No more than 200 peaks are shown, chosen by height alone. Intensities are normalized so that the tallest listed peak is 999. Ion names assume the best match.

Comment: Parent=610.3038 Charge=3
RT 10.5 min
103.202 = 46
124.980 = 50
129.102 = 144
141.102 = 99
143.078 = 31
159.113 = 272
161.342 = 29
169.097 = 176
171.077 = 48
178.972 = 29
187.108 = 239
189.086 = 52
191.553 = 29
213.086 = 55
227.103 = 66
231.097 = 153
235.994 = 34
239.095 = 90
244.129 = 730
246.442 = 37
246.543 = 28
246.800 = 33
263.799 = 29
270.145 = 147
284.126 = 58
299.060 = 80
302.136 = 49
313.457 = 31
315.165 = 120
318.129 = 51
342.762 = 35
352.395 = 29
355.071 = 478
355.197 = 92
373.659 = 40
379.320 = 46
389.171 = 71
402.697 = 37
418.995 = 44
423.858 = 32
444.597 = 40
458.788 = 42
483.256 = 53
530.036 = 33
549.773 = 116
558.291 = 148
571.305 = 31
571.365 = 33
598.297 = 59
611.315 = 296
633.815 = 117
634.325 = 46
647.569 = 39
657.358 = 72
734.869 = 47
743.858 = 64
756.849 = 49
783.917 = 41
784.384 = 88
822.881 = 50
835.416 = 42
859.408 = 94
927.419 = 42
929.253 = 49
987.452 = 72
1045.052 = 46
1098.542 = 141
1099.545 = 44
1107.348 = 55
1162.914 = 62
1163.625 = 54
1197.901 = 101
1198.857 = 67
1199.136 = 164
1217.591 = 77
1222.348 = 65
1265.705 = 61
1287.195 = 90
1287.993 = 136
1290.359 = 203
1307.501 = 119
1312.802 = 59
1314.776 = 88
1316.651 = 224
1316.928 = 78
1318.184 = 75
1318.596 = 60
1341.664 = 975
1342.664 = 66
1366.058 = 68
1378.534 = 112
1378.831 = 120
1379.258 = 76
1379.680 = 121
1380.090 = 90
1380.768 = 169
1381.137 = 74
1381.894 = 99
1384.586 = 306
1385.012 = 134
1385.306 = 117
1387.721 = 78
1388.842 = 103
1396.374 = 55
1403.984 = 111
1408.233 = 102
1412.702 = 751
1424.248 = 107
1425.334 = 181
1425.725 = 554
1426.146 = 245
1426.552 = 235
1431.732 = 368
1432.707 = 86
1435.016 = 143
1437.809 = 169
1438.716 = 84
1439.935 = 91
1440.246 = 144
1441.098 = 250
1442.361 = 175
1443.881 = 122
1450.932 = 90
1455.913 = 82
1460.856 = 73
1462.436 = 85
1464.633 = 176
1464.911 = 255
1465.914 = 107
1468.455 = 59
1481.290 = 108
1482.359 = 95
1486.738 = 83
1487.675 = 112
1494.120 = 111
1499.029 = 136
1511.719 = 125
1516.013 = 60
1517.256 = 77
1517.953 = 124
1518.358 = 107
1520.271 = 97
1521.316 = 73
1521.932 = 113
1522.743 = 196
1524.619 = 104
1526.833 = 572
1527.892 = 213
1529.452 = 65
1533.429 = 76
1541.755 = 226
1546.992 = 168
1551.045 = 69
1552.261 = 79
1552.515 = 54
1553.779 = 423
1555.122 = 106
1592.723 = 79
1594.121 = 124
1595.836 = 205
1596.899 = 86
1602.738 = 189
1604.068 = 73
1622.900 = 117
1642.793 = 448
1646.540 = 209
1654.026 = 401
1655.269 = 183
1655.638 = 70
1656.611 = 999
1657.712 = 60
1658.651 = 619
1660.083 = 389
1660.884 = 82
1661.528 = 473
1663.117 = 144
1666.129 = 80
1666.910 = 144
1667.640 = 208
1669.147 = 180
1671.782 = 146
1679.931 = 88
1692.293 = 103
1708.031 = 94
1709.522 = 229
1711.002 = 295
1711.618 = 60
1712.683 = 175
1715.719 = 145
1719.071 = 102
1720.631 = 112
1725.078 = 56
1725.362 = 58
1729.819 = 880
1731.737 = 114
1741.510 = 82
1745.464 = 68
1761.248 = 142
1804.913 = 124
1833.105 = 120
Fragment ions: 159.113 is a(2); 169.097 is b(2)-H2O; 187.108 is b(2); 244.129 is y(3); 270.145 is b(3)-H2O; 284.126 is internal DAP; 302.136 is internal TEA; 315.165 is y(4); 318.129 is internal STE; 355.197 is internal PEK; 483.256 is internal PEKQ; 549.773 is y(11)-NH3^2; 558.291 is y(6); 657.358 is y(7); 784.384 is b(15)-H2O^2; 859.408 is y(9); 1098.542 is y(11)-NH3; 1099.545 is y(11)-NH3 isotope; 1341.664 is y(13); 1342.664 is y(13) isotope; 1412.702 is y(14); 1541.755 is y(15); 1642.793 is y(16); 1729.819 is y(17)
Assignment: VSTEAPEKQSDVKDAPAG
Certainty: 99%
Modifications: none; Formula: C76H125N21O31; Cleavages seen: 10 of 17; Observed mass: 1827.890 Da; Residues the ladder does not order: P6-Q9, S10-D11, K13-D14, P16-G18

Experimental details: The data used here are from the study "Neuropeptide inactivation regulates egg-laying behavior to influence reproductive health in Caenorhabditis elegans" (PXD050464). The sample is from Caenorhabditis elegans. Sample details: material: whole worms (adult hermaphrodites); time: day 2 adult; extract: acidified methanol, hexane delipidated, size-exclusion >700 Da, C18 desalted (endogenous peptides). The samples were not digested with a protease. Note that the instrument was Q Exactive.